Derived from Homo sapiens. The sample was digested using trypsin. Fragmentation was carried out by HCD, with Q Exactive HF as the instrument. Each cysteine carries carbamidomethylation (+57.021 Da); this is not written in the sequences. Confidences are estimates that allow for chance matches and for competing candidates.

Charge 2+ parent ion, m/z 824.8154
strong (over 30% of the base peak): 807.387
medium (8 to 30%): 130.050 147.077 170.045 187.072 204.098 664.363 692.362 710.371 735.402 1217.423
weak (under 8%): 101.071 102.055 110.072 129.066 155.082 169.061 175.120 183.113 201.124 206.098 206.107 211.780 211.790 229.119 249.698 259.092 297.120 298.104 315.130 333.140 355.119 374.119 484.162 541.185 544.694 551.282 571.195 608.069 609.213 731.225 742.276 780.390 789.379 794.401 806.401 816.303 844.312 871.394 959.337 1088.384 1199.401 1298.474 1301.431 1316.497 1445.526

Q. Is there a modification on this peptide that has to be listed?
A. The answer is no.

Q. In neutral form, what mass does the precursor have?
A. Subtract 1.00728 from the m/z and multiply the result by 2: 1647.616 Da.

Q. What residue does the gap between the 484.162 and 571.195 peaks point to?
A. Spacing 87.033 -> serine (S), residue mass 87.032.

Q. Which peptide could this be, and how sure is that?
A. {"GCHESCLDEEVEGQ": "99%"}

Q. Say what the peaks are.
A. 147.077 -> y1 | 204.098 -> y2 | 333.140 -> y3 | 355.119 -> b3 | 484.162 -> b4 | 571.195 -> b5 | 731.225 -> b6 | 844.312 -> b7 | 959.337 -> b8 | 1088.384 -> b9 | 544.694 -> b9 2+ | 1217.423 -> b10 | 609.213 -> b10 2+ | 1316.497 -> b11 | 1445.526 -> b12 | 129.066 -> y1-H2O | 130.050 -> y1-NH3 | 187.072 -> y2-NH3 | 315.130 -> y3-H2O | 1199.401 -> b10-H2O | 1298.474 -> b11-H2O | 816.303 -> prec-NH3 2+ | 374.119 -> internal-DEE | 101.071 -> Q immonium | 102.055 -> E immonium | 110.072 -> H immonium

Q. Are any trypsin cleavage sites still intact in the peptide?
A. No site was missed.

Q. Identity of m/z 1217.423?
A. The signal at m/z 1217.423 is annotated b10: the first 10 residues (GCHESCLDEE), charge 1+.